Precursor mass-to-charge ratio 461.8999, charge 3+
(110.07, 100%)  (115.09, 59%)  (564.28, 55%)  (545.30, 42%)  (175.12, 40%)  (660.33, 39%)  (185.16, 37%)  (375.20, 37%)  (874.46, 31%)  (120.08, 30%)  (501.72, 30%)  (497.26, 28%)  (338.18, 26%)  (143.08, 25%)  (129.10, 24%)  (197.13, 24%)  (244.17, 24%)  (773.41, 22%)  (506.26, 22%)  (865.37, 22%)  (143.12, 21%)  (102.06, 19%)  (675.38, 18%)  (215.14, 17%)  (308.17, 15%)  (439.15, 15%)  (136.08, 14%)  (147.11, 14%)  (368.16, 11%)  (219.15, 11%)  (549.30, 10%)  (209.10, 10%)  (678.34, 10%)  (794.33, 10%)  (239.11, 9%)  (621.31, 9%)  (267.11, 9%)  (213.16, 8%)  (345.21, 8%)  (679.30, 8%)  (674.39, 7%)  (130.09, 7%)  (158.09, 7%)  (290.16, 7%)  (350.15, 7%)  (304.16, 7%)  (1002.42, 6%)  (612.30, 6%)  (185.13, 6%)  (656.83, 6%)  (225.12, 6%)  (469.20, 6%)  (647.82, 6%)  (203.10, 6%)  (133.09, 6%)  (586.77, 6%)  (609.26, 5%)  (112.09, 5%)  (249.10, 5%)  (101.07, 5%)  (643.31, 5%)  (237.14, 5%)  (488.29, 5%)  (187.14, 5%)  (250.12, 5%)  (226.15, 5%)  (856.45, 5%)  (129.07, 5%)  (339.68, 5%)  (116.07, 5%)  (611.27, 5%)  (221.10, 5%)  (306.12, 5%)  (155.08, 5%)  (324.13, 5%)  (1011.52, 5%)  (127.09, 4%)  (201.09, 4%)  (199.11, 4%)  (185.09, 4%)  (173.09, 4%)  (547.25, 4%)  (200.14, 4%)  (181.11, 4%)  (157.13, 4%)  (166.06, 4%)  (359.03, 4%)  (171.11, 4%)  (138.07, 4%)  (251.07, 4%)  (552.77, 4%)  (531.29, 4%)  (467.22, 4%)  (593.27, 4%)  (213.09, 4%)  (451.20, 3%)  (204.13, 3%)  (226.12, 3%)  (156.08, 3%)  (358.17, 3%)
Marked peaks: 102.06 [imm E] | 110.07 [imm H] | 112.09 [imm R-17] | 115.09 [a2] | 143.08 [b2] | 143.12 [int. GL-28] | 155.08 [int. AT-18] | 157.13 [int. LA-28] | 158.09 [y1-17] | 171.11 [int. GL] | 173.09 [int. AT] | 175.12 [y1] | 185.13 [int. LA] | 187.14 [int. TI-28] | 197.13 [int. TI-18] | 201.09 [int. AE] | 215.14 [int. TI] | 221.10 [int. HT-18] | 226.12 [b3-18] | 239.11 [int. HT] | 249.10 [int. EH-18] | 267.11 [int. EH] | 304.16 [y2] | 350.15 [int. TEH-18] | 358.17 [y3-17] | 368.16 [int. TEH] | 375.20 [y3] | 469.20 [int. TEHT] | 488.29 [y4] | 497.26 [y9-18^2] | 506.26 [y9^2] | 545.30 [y5] | 593.27 [b6-18] | 611.27 [b6] | 612.30 [y11-18^2] | 621.31 [y11^2] | 643.31 [y6-17] | 647.82 [y12-18^2] | 656.83 [y12^2] | 660.33 [y6] | 773.41 [y7] | 856.45 [y8-18] | 874.46 [y8] | 1011.52 [y9]
Proposed sequence: AATEHTIDGLAER
Confidence: 99%
Modified residues: none; Chemical formula: C57H94N18O22; Theoretical neutral mass: 1382.6790 Da; Precursor mass error: -0.8 ppm; Explained intensity: 55%; Protein match: Uncharacterized protein (D9Q98_008985, A0A9D4TGZ0); Protein's organism: Chlorella vulgaris; Observed mass: 1382.678 Da; Order taken from the database: T3-E4
Likely also present: VIAVHADDPEYR (3+, m/z 462.23): 213.16 [b2] | 338.18 [y2] | 467.22 [y3] | 564.28 [y4] | 679.30 [y5] | 794.33 [y6] | 865.37 [y7] | 1002.42 [y8]

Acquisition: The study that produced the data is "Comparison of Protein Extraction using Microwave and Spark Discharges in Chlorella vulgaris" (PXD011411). The sample was prepared from Chlorella vulgaris. Sample details: material: whole cells; treatment: spark discharge; extract: pellet; time: directly processed. Proteolysis: trypsin. Mass spectrometer: Q Exactive. Fragmentation method: HCD.